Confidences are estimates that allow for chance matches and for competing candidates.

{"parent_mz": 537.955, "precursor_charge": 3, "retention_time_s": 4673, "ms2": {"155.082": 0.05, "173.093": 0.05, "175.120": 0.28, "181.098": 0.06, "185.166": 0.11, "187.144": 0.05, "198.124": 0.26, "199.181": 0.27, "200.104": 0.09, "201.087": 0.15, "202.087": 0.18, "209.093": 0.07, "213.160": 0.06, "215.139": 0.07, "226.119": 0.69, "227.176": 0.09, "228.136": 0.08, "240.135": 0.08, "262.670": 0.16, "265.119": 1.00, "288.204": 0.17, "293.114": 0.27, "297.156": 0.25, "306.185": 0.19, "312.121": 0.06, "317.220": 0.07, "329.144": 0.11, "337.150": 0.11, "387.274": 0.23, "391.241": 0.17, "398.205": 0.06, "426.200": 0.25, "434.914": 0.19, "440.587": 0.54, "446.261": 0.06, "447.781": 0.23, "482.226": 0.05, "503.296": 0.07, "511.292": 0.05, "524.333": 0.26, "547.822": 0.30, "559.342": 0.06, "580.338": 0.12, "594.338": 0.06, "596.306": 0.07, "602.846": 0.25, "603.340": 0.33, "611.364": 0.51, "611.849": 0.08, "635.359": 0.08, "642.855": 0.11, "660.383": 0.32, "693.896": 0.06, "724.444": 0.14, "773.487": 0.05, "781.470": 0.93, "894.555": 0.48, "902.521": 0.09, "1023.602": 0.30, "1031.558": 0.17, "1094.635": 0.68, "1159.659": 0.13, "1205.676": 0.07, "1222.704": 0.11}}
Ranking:
  YEPQAELGLSHVLR (very high, 99%)
Formula: C72H114N20O22; Bond coverage: 12 of 13; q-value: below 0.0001; Protein match: Ubiquinol-cytochrome c reductase core protein II (100127121, Q2F640); Taxon: Bombyx mori; Order not shown by the fragments: Y1-E2
Peak labels: [(173.09, "AE-CO internal"), (175.12, "y1"), (185.17, "VL-CO internal"), (198.12, "PQ-CO internal"), (200.10, "QA internal"), (201.09, "AE internal"), (213.16, "VL internal"), (226.12, "PQ internal"), (262.67, "y4²⁺"), (265.12, "a2"), (288.20, "y2"), (293.11, "b2"), (297.16, "PQA internal"), (306.19, "y5²⁺"), (329.14, "QAE internal"), (387.27, "y3"), (391.24, "y7²⁺"), (426.20, "EPQA internal"), (440.59, "y12³⁺"), (447.78, "y8²⁺"), (503.30, "y9-H2O²⁺"), (524.33, "y4"), (547.82, "y10²⁺"), (594.34, "y5-NH3"), (596.31, "PQAELG internal"), (602.85, "y11-H2O²⁺"), (603.34, "y11-NH3²⁺"), (611.36, "y5"), (611.85, "y11²⁺"), (660.38, "y12²⁺"), (724.44, "y6"), (781.47, "y7"), (894.56, "y8"), (1023.60, "y9"), (1094.64, "y10"), (1205.68, "y11-NH3"), (1222.70, "y11")]
Looks chimeric with: ILVQKEELTLEGIK [z=3] - b2 227.18, y3 317.22, y4 446.26, y8 902.52, y9 1031.56, y10 1159.66

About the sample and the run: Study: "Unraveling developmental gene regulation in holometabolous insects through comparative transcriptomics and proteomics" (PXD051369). Source organism: Bombyx mori. The sample: material: whole animal; time: pupa, day 3 post-pupation; stage: pupa. Proteolytic enzyme: trypsin. The measurements used Orbitrap Exploris 480 as the mass spectrometer and HCD for fragmentation.